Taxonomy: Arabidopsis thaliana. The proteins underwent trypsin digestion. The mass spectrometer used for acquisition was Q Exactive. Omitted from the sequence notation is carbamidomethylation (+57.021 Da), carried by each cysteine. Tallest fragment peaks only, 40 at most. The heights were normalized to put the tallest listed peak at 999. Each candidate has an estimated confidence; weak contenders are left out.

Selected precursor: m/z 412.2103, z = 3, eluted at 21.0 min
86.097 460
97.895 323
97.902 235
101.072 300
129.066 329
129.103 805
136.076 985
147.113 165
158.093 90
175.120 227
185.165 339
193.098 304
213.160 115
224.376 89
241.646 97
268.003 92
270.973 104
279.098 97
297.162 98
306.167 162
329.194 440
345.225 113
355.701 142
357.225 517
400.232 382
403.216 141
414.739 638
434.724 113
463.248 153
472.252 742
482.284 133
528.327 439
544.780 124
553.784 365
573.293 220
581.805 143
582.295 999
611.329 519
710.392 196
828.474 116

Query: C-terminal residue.
Arginine, R.

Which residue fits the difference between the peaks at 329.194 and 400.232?
Spacing 71.038 -> alanine (A), residue mass 71.037.

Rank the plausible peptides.
AGYDN[Deamidated]GKKAPGR
How sure: 0.99

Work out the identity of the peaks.
a2 101.072; b2 129.066; immonium Y 136.076; y1-NH3 158.093; y1 175.120; internal-YD 279.098; y3 329.194; y7++ 357.225; y4 400.232; y8++ 414.739; y9-H2O++ 463.248; y9++ 472.252; y5 528.327; y10-H2O++ 544.780; y10++ 553.784; y11-H2O++ 573.293; y11++ 582.295; y8 828.474